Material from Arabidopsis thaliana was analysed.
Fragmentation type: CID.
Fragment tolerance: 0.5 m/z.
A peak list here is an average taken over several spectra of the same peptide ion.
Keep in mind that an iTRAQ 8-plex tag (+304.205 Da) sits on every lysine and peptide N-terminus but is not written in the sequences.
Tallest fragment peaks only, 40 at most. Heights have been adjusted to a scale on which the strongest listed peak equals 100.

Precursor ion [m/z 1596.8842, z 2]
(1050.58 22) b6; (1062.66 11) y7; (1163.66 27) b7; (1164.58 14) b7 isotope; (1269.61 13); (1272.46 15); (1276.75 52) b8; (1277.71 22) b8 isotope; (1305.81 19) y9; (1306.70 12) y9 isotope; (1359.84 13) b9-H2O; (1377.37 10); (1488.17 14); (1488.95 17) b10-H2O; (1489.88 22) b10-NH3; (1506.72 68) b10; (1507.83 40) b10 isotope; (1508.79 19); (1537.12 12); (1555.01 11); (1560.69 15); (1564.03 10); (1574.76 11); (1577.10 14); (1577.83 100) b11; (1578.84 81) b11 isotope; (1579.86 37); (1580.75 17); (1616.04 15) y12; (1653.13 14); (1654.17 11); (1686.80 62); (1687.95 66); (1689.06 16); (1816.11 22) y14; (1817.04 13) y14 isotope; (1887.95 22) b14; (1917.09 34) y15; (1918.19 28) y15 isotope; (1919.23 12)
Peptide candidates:
- YPLNEELLTEAPNVNESAVQLIK, probability 0.90
Modifications: only the fixed ones
Theoretical neutral mass: 3191.7539 Da
Source protein: Assimilatory sulfite reductase (ferredoxin), chloroplastic (SIR, Q9LZ66)
Protein's organism: Arabidopsis thaliana
Order taken from the database: Y1-E6, P12-V14, N15-E16, S17-K23